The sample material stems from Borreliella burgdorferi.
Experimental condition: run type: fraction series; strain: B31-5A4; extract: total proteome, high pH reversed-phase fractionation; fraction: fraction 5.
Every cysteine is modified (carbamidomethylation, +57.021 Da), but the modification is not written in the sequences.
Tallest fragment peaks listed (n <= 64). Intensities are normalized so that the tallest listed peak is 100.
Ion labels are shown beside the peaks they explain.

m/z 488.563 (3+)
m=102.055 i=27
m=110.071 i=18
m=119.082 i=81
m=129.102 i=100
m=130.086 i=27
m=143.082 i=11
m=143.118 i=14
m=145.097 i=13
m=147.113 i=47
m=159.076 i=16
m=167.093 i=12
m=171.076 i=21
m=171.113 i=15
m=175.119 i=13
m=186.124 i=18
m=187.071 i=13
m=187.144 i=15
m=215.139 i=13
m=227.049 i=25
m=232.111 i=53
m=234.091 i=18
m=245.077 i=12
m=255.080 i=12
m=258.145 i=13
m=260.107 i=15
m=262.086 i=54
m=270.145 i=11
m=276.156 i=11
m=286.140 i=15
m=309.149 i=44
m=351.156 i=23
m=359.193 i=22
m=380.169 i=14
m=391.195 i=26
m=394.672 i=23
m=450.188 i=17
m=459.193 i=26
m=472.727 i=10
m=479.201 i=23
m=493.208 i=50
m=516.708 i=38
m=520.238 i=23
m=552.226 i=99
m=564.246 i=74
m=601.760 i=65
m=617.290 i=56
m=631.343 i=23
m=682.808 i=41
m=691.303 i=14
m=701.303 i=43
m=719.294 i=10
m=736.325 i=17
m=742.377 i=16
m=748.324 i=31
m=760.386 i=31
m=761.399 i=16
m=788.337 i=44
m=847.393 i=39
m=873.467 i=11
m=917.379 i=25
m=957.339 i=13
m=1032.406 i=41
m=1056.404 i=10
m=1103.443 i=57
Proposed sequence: not identified
Neutral mass: 1462.667 Da